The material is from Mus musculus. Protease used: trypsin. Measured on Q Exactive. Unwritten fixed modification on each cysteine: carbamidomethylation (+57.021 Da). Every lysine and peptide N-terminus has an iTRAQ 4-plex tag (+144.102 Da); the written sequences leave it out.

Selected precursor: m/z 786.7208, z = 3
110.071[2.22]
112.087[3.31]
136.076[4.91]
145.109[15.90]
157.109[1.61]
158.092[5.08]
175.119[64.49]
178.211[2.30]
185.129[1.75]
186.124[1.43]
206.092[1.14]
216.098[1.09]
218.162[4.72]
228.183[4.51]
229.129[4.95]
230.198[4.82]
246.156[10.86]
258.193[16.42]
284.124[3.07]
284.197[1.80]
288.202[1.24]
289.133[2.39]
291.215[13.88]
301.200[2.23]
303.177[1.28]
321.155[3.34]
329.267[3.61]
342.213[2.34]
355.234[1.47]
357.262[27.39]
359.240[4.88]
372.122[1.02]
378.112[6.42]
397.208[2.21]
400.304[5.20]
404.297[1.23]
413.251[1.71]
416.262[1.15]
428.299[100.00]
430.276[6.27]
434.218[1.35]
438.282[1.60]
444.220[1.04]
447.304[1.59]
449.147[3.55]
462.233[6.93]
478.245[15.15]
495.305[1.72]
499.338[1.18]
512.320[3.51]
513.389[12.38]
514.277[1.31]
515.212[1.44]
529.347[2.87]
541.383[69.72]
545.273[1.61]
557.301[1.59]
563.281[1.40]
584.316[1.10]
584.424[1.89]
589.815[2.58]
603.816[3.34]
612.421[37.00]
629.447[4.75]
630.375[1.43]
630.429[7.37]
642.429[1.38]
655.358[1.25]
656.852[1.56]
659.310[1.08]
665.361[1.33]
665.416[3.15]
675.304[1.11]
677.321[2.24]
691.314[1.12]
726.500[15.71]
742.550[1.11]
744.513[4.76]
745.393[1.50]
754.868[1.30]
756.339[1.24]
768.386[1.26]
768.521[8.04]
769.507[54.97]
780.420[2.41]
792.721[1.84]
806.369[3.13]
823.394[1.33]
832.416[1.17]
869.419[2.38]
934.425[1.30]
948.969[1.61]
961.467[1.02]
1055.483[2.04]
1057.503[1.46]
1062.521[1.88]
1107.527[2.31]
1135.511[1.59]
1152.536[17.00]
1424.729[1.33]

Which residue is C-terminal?
R = arginine.

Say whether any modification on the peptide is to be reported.
No, nothing to report.

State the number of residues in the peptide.
18 residues long.

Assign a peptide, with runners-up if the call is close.
TTDTNEQKPGELYDTAMR
Confidence: 99%

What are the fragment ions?
Imm-R-17 (112.087) | Imm-Y (136.076) | tag ion (145.109) | y1-18 (157.109) | y1-17 (158.092) | y1 (175.119) | a1 (218.162) | b1 (246.156) | internal PGE (284.124) | y2-17 (289.133) | internal PGEL (397.208) | b3-18 (444.220) | b3 (462.233) | y4 (478.245) | b4-18 (545.273) | b4 (563.281) | b8(2+) (603.816) | b5-18 (659.310) | internal PGELYD (675.304) | b5 (677.321) | y6 (756.339) | y12-17(2+) (768.386) | b6 (806.369) | y13-18(2+) (832.416) | y7 (869.419) | b7 (934.425) | y15(2+) (948.969) | y9 (1055.483) | y10-17 (1135.511) | y10 (1152.536) | y11 (1424.729)